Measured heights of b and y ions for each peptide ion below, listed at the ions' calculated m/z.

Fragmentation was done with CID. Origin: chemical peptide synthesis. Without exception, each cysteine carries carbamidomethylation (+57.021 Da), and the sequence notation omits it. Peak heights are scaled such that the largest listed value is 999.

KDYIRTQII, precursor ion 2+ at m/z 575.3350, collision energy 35
• 244.129 <130> <b2>
• 245.186 <90> <y2>
• 372.242 <20> <y6^2>
• 373.245 <10> <y3>
• 389.216 <60> <b6^2>
• 407.193 <60> <b3>
• 453.246 <330> <b7^2>
• 474.292 <30> <y4>
• 509.788 <999> <b8^2>
• 520.277 <90> <b4>
• 630.393 <260> <y5>
• 676.378 <110> <b5>
• 743.477 <230> <y6>
• 777.425 <70> <b6>
• 905.484 <180> <b7>
• 906.541 <659> <y7>
• 1018.568 <50> <b8>
• 1021.568 <929> <y8>

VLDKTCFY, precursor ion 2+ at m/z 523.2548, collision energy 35
• 182.081 <190> <y1>
• 213.160 <250> <b2>
• 328.187 <40> <b3>
• 329.150 <110> <y2>
• 432.718 <140> <b7^2>
• 456.282 <20> <b4>
• 473.721 <50> <y7^2>
• 489.180 <30> <y3>
• 557.329 <20> <b5>
• 590.228 <30> <y4>
• 717.360 <140> <b6>
• 718.323 <120> <y5>
• 833.350 <999> <y6>
• 864.428 <440> <b7>
• 946.434 <80> <y7>

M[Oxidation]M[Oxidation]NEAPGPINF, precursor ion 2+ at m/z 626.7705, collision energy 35
• 280.129 <80> <y2>
• 490.266 <40> <y4>
• 538.164 <110> <b4>
• 547.287 <20> <y5>
• 609.201 <999> <b5>
• 644.340 <949> <y6>
• 706.253 <20> <b6>
• 715.377 <100> <y7>
• 763.275 <50> <b7>
• 973.412 <170> <b9>
• 1087.455 <10> <b10>

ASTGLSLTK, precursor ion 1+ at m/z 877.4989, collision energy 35
• 248.160 <33> <y2>
• 317.146 <22> <b4>
• 361.245 <266> <y3>
• 430.230 <255> <b5>
• 448.277 <999> <y4>
• 517.262 <144> <b6>
• 561.361 <200> <y5>
• 618.382 <577> <y6>
• 630.346 <189> <b7>
• 719.430 <810> <y7>
• 731.393 <389> <b8>
• 806.462 <133> <y8>

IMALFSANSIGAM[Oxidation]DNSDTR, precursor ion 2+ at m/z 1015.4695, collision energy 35
• 391.194 <10> <y3>
• 478.226 <30> <y4>
• 548.240 <20> <y10^2>
• 576.321 <40> <b5>
• 592.269 <50> <y5>
• 663.353 <20> <b6>
• 684.296 <10> <y13^2>
• 707.295 <110> <y6>
• 734.391 <50> <b7>
• 801.347 <30> <y15^2>
• 848.433 <100> <b8>
• 854.331 <170> <y7>
• 857.889 <100> <y16^2>
• 893.407 <50> <y17^2>
• 925.368 <170> <y8>
• 935.466 <110> <b9>
• 958.927 <20> <y18^2>
• 982.389 <999> <y9>
• 1048.550 <120> <b10>
• 1095.474 <210> <y10>
• 1105.571 <40> <b11>
• 1176.608 <40> <b12>
• 1182.505 <200> <y11>
• 1296.548 <200> <y12>
• 1323.644 <30> <b13>
• 1367.586 <120> <y13>
• 1438.671 <60> <b14>
• 1454.618 <170> <y14>
• 1552.713 <20> <b15>
• 1601.686 <100> <y15>
• 1639.745 <10> <b16>
• 1754.772 <40> <b17>
• 1855.820 <30> <b18>

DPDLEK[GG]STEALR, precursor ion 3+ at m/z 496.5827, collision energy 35
• 175.119 <90> <y1>
• 213.087 <120> <b2>
• 244.645 <30> <y4^2>
• 288.203 <130> <y2>
• 295.169 <130> <y5^2>
• 328.114 <200> <b3>
• 338.685 <60> <y6^2>
• 359.240 <440> <y3>
• 406.693 <220> <b6^2>
• 441.198 <290> <b4>
• 450.209 <160> <b7^2>
• 459.754 <380> <y7^2>
• 488.283 <999> <y4>
• 500.733 <10> <b8^2>
• 524.275 <220> <y8^2>
• 565.254 <250> <b9^2>
• 570.241 <370> <b5>
• 580.817 <290> <y9^2>
• 589.330 <330> <y5>
• 600.773 <180> <b10^2>
• 638.331 <420> <y10^2>
• 657.315 <50> <b11^2>
• 676.362 <260> <y6>
• 686.857 <150> <y11^2>
• 812.378 <80> <b6>
• 899.411 <30> <b7>

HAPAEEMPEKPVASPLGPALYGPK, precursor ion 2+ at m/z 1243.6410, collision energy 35
• 464.250 <30> <y4>
• 506.236 <10> <b5>
• 577.334 <20> <y5>
• 635.278 <50> <b6>
• 745.424 <40> <y7>
• 747.938 <30> <y15^2>
• 766.319 <190> <b7>
• 802.446 <70> <y8>
• 860.985 <20> <y17^2>
• 915.530 <10> <y9>
• 926.505 <40> <y18^2>
• 991.027 <20> <y19^2>
• 992.414 <70> <b9>
• 1012.583 <180> <y10>
• 1093.551 <50> <b21^2>
• 1099.615 <90> <y11>
• 1120.509 <160> <b10>
• 1122.062 <100> <b22^2>
• 1139.593 <999> <y22^2>
• 1170.652 <90> <y12>
• 1175.112 <160> <y23^2>
• 1316.630 <40> <b12>
• 1366.773 <440> <y14>
• 1387.667 <50> <b13>
• 1474.699 <70> <b14>
• 1494.868 <100> <y15>
• 1623.911 <20> <y16>
• 1684.836 <40> <b16>
• 1720.963 <330> <y17>
• 1741.858 <40> <b17>
• 1852.004 <80> <y18>
• 1909.948 <20> <b19>
• 1981.046 <40> <y19>